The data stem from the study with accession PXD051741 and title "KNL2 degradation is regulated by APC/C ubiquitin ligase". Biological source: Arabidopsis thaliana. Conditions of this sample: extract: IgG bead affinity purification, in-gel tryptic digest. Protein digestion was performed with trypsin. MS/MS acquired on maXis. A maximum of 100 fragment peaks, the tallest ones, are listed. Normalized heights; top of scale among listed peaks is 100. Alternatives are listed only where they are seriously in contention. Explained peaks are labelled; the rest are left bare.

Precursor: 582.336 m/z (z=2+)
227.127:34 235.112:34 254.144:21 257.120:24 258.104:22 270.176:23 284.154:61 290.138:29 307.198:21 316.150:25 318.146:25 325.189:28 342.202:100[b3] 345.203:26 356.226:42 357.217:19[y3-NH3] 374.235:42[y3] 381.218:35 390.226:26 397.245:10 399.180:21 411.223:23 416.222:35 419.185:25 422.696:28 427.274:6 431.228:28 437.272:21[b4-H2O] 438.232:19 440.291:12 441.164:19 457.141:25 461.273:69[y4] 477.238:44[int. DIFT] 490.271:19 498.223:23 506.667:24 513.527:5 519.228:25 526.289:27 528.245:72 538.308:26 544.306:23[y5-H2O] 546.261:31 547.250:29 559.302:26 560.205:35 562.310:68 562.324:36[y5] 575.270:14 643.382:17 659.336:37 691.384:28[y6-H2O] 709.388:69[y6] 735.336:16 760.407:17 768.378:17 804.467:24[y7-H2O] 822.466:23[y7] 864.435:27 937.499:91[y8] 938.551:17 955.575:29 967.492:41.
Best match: LLDIFTSLNK (confidence 99%)
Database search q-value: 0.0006
Measured neutral mass: 1162.657 Da